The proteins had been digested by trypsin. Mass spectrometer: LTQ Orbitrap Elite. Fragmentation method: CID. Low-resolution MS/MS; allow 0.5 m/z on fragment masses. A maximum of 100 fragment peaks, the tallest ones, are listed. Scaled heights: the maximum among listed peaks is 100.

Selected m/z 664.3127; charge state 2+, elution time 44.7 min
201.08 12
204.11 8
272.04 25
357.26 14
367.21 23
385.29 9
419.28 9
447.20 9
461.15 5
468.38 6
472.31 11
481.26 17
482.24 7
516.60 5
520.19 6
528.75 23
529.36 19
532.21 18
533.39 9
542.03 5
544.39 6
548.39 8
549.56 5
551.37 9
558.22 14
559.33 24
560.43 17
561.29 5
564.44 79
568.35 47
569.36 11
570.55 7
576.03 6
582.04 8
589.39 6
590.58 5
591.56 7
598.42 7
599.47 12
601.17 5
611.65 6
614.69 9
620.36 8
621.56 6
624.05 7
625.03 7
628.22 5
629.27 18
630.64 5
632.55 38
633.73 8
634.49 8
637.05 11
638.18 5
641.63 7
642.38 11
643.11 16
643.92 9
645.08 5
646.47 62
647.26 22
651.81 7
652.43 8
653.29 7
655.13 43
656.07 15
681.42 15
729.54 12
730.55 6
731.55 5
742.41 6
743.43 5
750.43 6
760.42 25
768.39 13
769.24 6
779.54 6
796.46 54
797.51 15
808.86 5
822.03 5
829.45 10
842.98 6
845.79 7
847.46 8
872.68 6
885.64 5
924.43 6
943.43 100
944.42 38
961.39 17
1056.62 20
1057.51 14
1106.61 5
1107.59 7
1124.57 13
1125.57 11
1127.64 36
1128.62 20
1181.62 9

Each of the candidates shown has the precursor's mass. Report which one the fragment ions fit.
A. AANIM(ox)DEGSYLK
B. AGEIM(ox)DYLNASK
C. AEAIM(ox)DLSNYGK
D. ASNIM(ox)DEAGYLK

Option C: AEAIM(ox)DLSNYGK.

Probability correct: 99%
Matched peaks:
943.43 → y8
564.44 → y10++
796.46 → y7
568.35 → y5
655.13 → parent-H2O++
944.42 → y8 isotope
1127.64 → y10
760.42 → b7
272.04 → b3
367.21 → y3 or b4-H2O
528.75 → y9++
1056.62 → y9
1128.62 → y10 isotope
532.21 → b5
629.27 → b6-H2O or y11++
961.39 → b9
481.26 → y4
681.42 → y6
797.51 → y7 isotope
1057.51 → y9 isotope
357.26 → a4
1124.57 → b10
201.08 → b2
569.36 → y5 isotope
1125.57 → b10 isotope
472.31 → y8++
829.45 → b8-H2O
1181.62 → b11
385.29 → b4
847.46 → b8
204.11 → y2
1107.59 → b10-NH3
482.24 → y4 isotope
742.41 → b7-H2O
1106.61 → b10-H2O